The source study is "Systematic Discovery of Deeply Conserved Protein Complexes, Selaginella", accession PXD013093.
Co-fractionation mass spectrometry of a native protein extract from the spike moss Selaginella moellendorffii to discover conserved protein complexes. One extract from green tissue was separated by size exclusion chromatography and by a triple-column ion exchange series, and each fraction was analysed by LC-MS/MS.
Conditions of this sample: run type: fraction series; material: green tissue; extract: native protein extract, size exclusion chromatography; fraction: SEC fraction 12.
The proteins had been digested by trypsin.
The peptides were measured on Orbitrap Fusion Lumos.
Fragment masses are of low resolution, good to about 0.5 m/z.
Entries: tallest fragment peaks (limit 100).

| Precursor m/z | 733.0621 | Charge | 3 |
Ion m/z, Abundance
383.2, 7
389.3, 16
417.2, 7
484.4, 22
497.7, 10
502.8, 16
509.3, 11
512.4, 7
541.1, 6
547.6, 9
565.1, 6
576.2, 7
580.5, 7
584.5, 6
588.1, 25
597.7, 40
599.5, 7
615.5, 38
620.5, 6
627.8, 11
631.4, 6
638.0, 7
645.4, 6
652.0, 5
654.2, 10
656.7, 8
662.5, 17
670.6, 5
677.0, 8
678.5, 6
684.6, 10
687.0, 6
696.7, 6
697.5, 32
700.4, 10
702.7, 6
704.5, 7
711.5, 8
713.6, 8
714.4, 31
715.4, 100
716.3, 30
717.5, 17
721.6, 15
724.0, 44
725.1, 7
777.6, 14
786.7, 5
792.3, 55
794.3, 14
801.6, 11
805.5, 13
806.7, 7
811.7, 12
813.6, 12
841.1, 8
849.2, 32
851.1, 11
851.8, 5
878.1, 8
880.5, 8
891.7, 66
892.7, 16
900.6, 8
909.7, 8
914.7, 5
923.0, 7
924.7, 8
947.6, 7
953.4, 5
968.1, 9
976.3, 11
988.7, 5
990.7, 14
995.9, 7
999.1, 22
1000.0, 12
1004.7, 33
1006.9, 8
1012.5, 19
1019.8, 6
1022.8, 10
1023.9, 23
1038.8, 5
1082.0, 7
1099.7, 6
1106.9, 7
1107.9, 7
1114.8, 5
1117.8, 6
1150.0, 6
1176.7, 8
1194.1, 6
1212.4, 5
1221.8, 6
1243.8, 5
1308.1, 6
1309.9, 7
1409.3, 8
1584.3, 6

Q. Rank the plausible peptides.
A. SLSDVLPVLVGLLNDDASDVR
Confidence: 99%

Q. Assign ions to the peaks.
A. {"891.7": "y8", "792.3": "y15 2+", "597.7": "b12 2+", "615.5": "b6", "1004.7": "y9", "588.1": "y11 2+", "1023.9": "b10", "484.4": "b5-H2O", "999.1": "y19 2+", "1012.5": "b20 2+", "662.5": "y6", "389.3": "y3 or y7 2+", "892.7": "y8 isotope", "777.6": "y7", "811.7": "b8", "654.2": "b13 2+", "684.6": "a7", "547.6": "y5", "924.7": "b9", "1117.8": "y10", "541.1": "b11 2+"}

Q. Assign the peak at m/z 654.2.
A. mz=654.2; ion=b13 2+; description=the first 13 residues (SLSDVLPVLVGLL), charge 2+

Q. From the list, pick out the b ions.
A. b6, b8, b9, b10, b11, b12, b13 and b20.